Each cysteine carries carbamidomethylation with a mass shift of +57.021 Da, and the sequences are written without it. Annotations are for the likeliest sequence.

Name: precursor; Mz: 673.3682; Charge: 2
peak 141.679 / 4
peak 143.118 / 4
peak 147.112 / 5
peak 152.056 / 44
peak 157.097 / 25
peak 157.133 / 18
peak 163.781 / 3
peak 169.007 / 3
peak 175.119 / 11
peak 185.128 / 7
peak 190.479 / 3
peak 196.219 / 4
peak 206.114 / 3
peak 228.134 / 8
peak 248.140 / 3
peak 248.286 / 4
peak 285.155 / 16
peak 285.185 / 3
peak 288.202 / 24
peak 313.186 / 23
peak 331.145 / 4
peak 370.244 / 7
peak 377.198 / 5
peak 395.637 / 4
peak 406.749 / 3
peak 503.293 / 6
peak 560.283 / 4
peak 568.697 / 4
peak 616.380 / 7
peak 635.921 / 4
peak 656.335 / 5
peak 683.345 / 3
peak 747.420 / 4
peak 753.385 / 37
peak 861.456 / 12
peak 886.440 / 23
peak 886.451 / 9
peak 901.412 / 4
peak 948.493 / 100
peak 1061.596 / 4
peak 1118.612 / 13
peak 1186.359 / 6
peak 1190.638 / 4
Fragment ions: 175.119 = y1 | 503.293 = y4 | 616.380 = y5 | 747.420 = y6 | 861.456 = y7 | 948.493 = y8 | 157.097 = b2 | 228.134 = b3 | 285.155 = b4
Ranking:
* GVAGISNMLNITR | almost certain
Theoretical neutral mass: 1344.7184 Da | Error: +2.6 ppm | Explained intensity: 39% | Bonds covered: 9 of 12 | Protein's organism: Caenorhabditis elegans | Precursor neutral mass: 1344.722 Da | Order not fixed by the main ion series: G1-V2, N10-T12

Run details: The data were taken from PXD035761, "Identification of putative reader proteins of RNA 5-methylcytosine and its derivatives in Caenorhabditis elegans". The specimen is from Caenorhabditis elegans. The protein sample was treated with trypsin for digestion. The instrument in this experiment was Q Exactive. Multiply charged fragments may be listed at their singly charged m/z, since the data were charge-deconvoluted.